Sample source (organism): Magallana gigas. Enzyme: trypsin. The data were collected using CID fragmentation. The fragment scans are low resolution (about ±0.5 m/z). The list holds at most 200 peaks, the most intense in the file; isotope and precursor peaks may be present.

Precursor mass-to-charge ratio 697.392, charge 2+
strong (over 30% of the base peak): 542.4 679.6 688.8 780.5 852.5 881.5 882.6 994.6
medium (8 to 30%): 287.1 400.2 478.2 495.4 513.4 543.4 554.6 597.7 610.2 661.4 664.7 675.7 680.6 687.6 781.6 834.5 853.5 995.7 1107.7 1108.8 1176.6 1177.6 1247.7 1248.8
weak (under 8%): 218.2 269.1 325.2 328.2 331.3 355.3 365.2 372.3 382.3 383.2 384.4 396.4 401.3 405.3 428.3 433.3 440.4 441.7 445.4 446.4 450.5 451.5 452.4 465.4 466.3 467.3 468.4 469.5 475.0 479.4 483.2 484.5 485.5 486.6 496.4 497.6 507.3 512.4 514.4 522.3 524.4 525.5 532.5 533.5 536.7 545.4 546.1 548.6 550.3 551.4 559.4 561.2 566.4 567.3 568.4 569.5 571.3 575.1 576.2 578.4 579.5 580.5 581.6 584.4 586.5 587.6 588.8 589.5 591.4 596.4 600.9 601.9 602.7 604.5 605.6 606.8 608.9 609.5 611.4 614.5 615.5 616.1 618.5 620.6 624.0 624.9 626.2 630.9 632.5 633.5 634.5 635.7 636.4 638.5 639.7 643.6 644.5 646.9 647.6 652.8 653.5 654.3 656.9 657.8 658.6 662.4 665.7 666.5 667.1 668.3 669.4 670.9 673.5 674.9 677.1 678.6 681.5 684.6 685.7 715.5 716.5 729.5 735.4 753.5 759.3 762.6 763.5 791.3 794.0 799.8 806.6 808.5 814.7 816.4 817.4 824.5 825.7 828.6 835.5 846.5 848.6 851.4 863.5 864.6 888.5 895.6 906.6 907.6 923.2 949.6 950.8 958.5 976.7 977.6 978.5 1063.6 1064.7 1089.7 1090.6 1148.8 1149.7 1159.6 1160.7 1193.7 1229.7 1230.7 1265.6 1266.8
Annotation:
y2 +AK: 218.2
y3 +I: 331.3
y4 +N: 445.4
y5 +P: 542.4
y6 +H: 679.6
y7 +T: 780.5
y8 +T: 881.5
y9 +L: 994.6
y10 +L: 1107.7
y10²⁺: 554.6
b3 +TGQ: 287.1
b4 +L: 400.2
b5 +L: 513.4
b6 +T: 614.5
b7 +T: 715.5
b8 +H: 852.5
b10 +PN: 1063.6
b11 +I: 1176.6
b12 +A: 1247.7
y5-H2O: 524.4
y6-H2O: 661.4
y8-H2O: 863.5
y9-H2O: 976.7
b3-H2O: 269.1
b4-H2O: 382.3
b5-H2O: 495.4
b6-H2O: 596.4
b8-H2O: 834.5
a4: 372.3
a8: 824.5
prec-H2O²⁺: 688.8
b4 M+1: 401.3
b5 M+1: 514.4
y5 M+1: 543.4
y6 M+1: 680.6
b7 M+1: 716.5
y7 M+1: 781.6
b8 M+1: 853.5
y8 M+1: 882.6
y9 M+1: 995.7
b10 M+1: 1064.7
y10 M+1: 1108.8
b11 M+1: 1177.6
b12 M+1: 1248.8
First choice: TGQLLTTHPNIAK [99%]
Modifications: none | Molecular formula: C61H104N18O19 | Theoretical neutral mass: 1392.7725 Da | Backbone bonds with an ion: 10 of 12 | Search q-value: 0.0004